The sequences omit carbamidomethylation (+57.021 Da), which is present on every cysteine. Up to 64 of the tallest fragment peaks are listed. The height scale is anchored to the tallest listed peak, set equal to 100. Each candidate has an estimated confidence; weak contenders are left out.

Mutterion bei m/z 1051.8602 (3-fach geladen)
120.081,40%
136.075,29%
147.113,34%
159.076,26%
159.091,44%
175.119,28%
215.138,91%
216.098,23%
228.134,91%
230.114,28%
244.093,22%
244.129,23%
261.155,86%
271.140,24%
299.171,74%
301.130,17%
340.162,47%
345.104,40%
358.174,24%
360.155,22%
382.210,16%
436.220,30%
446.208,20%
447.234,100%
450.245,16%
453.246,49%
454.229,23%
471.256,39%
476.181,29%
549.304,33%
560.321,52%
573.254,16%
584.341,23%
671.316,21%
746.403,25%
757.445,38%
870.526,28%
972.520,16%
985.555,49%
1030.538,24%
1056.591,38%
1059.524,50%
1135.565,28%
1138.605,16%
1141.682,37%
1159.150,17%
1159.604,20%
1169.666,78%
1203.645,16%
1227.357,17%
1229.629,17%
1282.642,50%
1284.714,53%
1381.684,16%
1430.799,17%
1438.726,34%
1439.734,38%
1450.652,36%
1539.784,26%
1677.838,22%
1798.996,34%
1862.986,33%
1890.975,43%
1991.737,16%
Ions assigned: y3 447.234 | b2 228.134 | internal-TL 215.138 | y2 261.155 | b3 299.171 | y4 560.321 | y10 1282.642 | b11 1059.524 | b5-18 453.246 | immonium W 159.091 | immonium F 120.081 | b5 471.256 | y12 M+1 1439.734 | y12 1438.726 | y1 147.113 | y9 1135.565 | internal-TGA 230.114 | internal-TG 159.076 | y13 1539.784 | y5 746.403 | internal-NAAT 358.174 | b5-17 454.229 | internal-TN 216.098 | b6 584.341 | y2-17 244.129 | b13 1229.629 | internal-WN 301.130 | y11 1381.684
Putative peptide: LNAATLTGAMDVALGSGATGVFTNSSWLWNK
Estimated confidence: 98%
Modified residues: none
Chemical formula: C140H217N37O44S
Calculated monoisotopic mass: 3152.5601 Da
Intensity explained: 53%
Taxon: Homo sapiens
Precursor neutral mass: 3152.559 Da
Stretches of unproven order: L1-N2, A4-T5, T7-D11, V12-A13, L14-A18, T23-S26

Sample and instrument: Sample species: Homo sapiens. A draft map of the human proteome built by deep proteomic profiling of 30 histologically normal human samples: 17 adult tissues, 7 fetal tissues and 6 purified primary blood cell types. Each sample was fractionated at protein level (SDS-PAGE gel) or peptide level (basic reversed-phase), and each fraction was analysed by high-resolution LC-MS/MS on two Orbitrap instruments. Experimental condition: clinical group: histologically normal; time: adult; material: monocytes; extract: basic reversed-phase peptide fractionation; method: basic reversed-phase fractionation, LTQ Orbitrap Elite; fraction: 06. Fragmentation was carried out by HCD.